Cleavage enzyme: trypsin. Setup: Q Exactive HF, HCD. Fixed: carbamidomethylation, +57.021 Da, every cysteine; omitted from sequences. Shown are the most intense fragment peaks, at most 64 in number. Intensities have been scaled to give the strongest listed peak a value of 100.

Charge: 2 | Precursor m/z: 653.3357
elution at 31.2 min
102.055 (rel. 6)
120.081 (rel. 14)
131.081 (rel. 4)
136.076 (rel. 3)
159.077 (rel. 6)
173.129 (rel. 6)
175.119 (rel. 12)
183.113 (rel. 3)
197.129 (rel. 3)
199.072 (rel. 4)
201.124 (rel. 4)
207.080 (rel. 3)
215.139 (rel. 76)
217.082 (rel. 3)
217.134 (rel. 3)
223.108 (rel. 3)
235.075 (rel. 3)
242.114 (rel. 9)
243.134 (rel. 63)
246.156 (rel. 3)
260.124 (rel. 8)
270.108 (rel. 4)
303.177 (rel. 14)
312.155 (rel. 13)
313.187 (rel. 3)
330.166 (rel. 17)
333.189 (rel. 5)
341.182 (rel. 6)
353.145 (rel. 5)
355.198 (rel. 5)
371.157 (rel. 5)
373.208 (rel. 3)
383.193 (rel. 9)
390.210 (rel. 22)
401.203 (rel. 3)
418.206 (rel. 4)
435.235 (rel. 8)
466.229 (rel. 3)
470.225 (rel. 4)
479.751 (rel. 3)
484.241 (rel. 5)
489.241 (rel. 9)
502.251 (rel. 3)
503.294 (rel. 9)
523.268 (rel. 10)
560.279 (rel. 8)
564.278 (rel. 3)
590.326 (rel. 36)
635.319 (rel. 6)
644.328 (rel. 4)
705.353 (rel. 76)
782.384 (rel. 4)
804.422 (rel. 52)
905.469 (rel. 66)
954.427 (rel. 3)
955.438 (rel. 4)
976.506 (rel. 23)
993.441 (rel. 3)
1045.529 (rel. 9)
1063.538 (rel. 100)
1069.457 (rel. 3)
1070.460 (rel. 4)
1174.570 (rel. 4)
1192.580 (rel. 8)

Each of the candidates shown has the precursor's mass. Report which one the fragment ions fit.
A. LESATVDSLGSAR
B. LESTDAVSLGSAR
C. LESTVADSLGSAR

Option A.

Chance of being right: 99%
Assignments:
175.119 y_1
246.156 y_2
333.189 y_3
390.210 y_4
503.294 y_5
590.326 y_6
705.353 y_7
804.422 y_8
905.469 y_9
976.506 y_10
1063.538 y_11
1192.580 y_12
243.134 b_2
330.166 b_3
401.203 b_4
502.251 b_5
479.751 y_10-18^2
1045.529 y_11-18
523.268 y_11-18^2
1174.570 y_12-18
312.155 b_3-18
383.193 b_4-18
484.241 b_5-18
215.139 a_2
373.208 a_4
644.328 precursor-18^2
131.081 int SA-28
159.077 int SA
173.129 int TV-28
183.113 int TV-18
199.072 int ES-18
201.124 int TV
217.082 int ES
242.114 int SAT-18
260.124 int SAT
102.055 imm E